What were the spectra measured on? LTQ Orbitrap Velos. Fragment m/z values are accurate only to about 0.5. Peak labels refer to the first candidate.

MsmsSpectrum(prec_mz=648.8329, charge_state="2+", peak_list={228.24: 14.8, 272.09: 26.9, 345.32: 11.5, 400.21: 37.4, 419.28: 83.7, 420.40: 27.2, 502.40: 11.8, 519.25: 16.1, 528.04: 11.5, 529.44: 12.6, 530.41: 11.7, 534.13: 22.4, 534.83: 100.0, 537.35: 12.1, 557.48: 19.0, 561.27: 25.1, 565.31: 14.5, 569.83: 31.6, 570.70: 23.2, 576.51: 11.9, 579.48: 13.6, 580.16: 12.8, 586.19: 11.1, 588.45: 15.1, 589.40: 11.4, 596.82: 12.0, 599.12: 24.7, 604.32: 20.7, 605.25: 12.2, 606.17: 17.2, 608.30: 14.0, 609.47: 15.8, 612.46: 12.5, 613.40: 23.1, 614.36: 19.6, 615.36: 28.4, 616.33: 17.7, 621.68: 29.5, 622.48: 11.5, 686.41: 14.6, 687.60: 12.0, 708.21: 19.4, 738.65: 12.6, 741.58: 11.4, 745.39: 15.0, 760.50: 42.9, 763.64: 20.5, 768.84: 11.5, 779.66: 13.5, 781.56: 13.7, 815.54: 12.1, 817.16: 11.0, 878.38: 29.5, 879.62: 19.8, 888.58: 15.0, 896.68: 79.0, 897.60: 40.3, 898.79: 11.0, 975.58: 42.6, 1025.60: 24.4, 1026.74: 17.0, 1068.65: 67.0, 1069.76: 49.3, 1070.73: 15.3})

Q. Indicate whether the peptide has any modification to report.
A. Yes. Modification(s): phosphorylation on T3 and acetylation on K7.

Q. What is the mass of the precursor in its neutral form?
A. Taking the proton mass 1.00728 off the m/z and then multiplying by 2 gives 1295.651 Da.

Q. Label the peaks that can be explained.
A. 419.28 (y3); 888.58 (y7); 228.24 (b2); 609.47 (b5); 708.21 (b6); 878.38 (b7); 975.58 (b8); 420.40 (y3 iso1)

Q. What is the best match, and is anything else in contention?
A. KVT[Phospho]EAVK[Acetyl]PFR
Confidence in the match: 0.98

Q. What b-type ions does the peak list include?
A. b2, b5, b6, b7 and b8.

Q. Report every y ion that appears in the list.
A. y3 and y7.

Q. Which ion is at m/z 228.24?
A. That peak, m/z 228.24, is b2: the first 2 residues (KV), charge 1+.